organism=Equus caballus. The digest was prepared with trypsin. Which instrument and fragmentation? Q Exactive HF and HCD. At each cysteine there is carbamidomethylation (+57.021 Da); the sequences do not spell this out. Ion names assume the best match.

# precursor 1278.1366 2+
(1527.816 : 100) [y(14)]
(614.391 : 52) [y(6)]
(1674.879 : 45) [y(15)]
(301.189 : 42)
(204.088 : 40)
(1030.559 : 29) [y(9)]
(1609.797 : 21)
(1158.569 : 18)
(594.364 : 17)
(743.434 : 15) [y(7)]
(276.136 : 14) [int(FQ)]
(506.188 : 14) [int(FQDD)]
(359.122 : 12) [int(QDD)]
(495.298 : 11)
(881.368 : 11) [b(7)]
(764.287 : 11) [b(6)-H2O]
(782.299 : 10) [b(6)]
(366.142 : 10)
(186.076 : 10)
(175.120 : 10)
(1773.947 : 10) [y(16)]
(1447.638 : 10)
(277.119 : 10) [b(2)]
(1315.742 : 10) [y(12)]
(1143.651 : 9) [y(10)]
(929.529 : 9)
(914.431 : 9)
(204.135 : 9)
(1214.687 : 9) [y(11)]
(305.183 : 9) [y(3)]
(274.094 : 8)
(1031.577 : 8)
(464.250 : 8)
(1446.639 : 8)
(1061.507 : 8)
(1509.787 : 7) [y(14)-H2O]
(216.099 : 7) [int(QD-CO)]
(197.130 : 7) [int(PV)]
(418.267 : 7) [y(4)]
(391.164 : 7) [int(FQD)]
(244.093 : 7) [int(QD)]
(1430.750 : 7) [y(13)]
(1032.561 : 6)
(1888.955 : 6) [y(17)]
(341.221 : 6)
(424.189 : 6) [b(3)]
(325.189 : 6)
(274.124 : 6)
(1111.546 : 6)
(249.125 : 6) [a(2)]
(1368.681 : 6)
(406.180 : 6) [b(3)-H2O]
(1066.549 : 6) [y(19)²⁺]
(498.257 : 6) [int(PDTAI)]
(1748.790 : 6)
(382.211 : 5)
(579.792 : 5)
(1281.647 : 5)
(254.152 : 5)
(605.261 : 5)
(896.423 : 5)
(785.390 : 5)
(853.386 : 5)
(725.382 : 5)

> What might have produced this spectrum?
EFFQDDVFPDTAITWEPVLSAK [good]

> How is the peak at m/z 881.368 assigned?
The signal at m/z 881.368 corresponds to b(7), namely the first 7 residues (EFFQDDV), charge 1+.